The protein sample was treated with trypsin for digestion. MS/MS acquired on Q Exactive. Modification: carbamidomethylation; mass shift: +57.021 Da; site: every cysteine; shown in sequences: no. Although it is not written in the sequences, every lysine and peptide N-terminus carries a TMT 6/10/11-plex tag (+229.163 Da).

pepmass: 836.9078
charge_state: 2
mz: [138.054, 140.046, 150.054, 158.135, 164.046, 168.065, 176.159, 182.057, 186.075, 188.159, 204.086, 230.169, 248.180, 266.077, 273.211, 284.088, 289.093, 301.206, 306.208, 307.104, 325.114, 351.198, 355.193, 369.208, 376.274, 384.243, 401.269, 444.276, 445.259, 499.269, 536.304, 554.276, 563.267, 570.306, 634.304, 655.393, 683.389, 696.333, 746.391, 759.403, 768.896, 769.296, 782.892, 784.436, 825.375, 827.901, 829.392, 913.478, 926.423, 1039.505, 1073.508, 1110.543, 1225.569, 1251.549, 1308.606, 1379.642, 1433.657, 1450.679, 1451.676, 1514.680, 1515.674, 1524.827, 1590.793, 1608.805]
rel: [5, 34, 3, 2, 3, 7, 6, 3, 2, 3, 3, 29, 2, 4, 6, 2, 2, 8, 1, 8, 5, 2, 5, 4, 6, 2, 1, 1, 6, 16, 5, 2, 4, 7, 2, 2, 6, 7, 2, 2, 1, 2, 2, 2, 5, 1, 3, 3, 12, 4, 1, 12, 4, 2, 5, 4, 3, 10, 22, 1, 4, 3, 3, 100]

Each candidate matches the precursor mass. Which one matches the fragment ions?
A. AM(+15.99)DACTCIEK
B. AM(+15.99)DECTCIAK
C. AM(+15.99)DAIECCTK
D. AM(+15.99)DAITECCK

Result: D, AM(+15.99)DAITECCK. Matched b and y ions by option: 7 for A, 5 for B, 8 for C and 11 for D.

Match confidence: 0.99
Fragment assignments: 230.17 = whole tag | 499.27 = b3-CH4SO+ | 1110.54 = y7+ | 926.42 = y5+ | 301.21 = b1+ | 696.33 = y3+ | 570.31 = b4-CH4SO+ | 683.39 = b5-CH4SO+ | 376.27 = y1+ | 273.21 = a1+ | 825.38 = y4+ | 1308.61 = y9-CH4SO+ | 536.30 = y2+ | 563.27 = b3+ | 1039.51 = y6+ | 1225.57 = y8+ | 913.48 = b7-CH4SO+ | 784.44 = b6-CH4SO+ | 384.24 = b2-CH4SO+ | 634.30 = b4+ | 827.90 = precursor-H2O++ | 1073.51 = b8-CH4SO+